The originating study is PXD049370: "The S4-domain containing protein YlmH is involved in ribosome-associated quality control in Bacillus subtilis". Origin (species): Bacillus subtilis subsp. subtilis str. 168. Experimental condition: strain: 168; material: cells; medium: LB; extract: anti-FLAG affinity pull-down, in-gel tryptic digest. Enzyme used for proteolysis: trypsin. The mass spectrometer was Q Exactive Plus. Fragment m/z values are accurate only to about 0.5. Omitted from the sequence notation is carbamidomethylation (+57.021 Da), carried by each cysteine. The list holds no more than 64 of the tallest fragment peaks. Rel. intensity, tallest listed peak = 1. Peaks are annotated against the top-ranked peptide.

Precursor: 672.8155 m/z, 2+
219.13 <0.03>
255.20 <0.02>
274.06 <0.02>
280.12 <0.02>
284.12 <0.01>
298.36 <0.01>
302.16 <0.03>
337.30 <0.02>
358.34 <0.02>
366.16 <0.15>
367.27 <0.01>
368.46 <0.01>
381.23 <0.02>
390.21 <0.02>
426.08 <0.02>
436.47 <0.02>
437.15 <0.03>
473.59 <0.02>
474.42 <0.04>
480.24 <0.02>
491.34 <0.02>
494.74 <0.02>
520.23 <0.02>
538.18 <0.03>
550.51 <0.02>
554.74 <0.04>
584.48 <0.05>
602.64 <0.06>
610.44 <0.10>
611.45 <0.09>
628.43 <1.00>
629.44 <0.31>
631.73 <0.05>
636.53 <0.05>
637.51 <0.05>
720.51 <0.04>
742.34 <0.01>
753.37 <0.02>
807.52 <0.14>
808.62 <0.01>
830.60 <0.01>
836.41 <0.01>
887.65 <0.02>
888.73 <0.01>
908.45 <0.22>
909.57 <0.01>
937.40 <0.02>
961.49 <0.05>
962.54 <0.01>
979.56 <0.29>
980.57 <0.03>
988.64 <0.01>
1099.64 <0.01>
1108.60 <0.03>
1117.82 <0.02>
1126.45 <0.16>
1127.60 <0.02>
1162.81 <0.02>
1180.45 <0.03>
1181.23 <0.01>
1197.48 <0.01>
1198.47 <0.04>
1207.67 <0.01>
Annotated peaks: 491.34 = y4 | 720.51 = y6 +QT | 807.52 = y7 +S | 908.45 = y8 +T | 979.56 = y9 +A | 1126.45 = y10 +F | 219.13 = b2 +M[+15.9949]A | 366.16 = b3 +F | 437.15 = b4 +A | 538.18 = b5 +T | 1198.47 = b11 | 961.49 = y9-18 | 1108.60 = y10-18 | 520.23 = b5-18 | 367.27 = b3 M+1 | 808.62 = y7 M+1 | 909.57 = y8 M+1 | 980.57 = y9 M+1 | 1127.60 = y10 M+1
Suggested sequence: M[+15.9949]AFATSQTTGWK - 99%
Formula: C59H89N15O19S; Calculated monoisotopic mass: 1343.6180 Da; Bonds covered: 7 of 11; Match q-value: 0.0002; Protein: Methyl-accepting chemotaxis protein TlpA (tlpA, P39216); Residues: 251-262; Taxon: Bacillus subtilis; Order taken from the database: M1-A2, Q7-T8, T9-W11